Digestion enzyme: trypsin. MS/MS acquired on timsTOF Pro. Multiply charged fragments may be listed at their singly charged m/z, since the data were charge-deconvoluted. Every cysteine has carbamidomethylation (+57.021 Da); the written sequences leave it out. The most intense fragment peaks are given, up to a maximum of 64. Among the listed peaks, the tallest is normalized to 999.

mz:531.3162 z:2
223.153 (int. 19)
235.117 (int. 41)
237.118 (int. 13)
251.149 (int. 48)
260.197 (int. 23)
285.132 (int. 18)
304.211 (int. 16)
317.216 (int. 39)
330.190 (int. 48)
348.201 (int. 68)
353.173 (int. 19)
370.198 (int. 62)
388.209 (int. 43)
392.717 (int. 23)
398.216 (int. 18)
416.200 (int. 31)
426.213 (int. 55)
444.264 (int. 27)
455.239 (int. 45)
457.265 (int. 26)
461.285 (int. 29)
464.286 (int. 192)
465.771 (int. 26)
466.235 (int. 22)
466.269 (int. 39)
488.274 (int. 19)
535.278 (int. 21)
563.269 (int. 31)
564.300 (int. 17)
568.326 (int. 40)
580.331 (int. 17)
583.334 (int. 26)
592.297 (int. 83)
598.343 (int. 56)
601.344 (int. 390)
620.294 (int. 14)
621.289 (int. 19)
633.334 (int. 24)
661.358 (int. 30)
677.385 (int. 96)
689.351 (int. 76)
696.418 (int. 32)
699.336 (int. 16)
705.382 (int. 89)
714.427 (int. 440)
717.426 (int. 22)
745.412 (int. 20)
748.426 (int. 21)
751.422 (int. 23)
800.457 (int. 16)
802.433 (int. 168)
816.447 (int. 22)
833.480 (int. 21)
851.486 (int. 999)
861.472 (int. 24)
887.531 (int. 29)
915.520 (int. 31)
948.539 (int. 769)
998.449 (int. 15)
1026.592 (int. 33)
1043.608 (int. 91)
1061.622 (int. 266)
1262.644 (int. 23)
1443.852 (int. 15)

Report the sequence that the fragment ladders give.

The neutral mass is 1060.618 Da for the 2+ precursor at m/z 531.3162.

y ladder from the C-terminus, baseline water + proton = 19.018:
y2 260.197: +241.179 = a gap that could be K + L/I
y3 317.216: +57.019 = G
y4 464.286: +147.070 = F
y5 601.344: +137.058 = H
y6 714.427: +113.083 = L/I
y7 851.486: +137.059 = H
y8 948.539: +97.053 = P
Step from the last y ion to MH+: 113.09 = L/I

In the b series, reading runs from the N-terminus and begins at a proton (1.007):
b ion 348.201: +347.194 = a gap, left open
b ion 461.285: +113.084 = L/I
b ion 598.343: +137.058 = H
b ion 745.412: +147.069 = F
b ion 802.433: +57.021 = G
b ion 915.520: +113.087 = L/I
MH+ less water exceeds the last b ion by 128.09, corresponding to K

The matched sequence, LPHLHFGLK, has a theoretical mass of 1060.618 Da. The mass differences alone cannot distinguish L from I.

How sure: almost certain, 99%
Explained peaks: 223.153 int(HL-CO), 235.117 int(PH), 251.149 int(HL), 260.197 y2, 285.132 int(HF), 317.216 y3, 330.190 b3-H2O, 348.201 b3, 388.209 int(HLH), 392.717 b7-H2O++, 398.216 int(LHF), 455.239 int(LHFG), 461.285 b4, 464.286 y4, 535.278 int(HLHF), 580.331 b5-H2O, 598.343 b5, 601.344 y5, 689.351 int(PHLHFG), 714.427 y6, 745.412 b6, 802.433 b7, 851.486 y7, 915.520 b8, 948.539 y8, 1061.622 precursor